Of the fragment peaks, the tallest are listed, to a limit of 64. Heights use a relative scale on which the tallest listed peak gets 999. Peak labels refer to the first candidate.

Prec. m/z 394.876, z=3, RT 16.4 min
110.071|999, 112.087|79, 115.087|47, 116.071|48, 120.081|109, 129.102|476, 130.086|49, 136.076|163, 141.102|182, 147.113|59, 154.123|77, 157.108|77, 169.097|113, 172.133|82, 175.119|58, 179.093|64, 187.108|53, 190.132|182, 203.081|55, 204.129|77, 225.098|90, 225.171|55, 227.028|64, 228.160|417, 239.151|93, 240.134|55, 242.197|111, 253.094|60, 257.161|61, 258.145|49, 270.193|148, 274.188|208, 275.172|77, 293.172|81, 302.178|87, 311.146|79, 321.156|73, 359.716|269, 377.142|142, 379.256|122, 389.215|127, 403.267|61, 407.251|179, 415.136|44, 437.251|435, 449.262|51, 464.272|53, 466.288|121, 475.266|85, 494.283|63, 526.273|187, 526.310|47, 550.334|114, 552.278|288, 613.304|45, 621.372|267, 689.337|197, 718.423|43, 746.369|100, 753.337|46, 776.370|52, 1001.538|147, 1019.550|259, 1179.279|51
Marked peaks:
imm. H: 110.071
imm. R-NH3: 112.087
imm. Y: 136.076
b_3^2: 204.129
a_2: 242.197
b_2: 270.193
y_2-NH3: 321.156
a_3: 379.256
b_3: 407.251
y_3: 437.251
a_4: 466.288
b_4: 494.283
y_4: 552.278
y_5: 689.337
b_6: 746.369
y_6: 776.370
b_8: 1001.538
Matches:
1) RLHSHDVRY 0.99
Modifications: none
Chemical formula: C51H79N19O14
Cleavages seen: 6 of 8
Taxon: Homo sapiens
Observed mass: 1181.606 Da

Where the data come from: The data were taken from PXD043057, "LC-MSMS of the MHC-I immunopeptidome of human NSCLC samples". Sample organism: Homo sapiens. The sample: material: lung tumor tissue; clinical group: non-small cell lung carcinoma; extract: MHC class I immunoprecipitation (W6/32), eluted peptides. Protease digestion: not performed. The instrument used was orbitrap.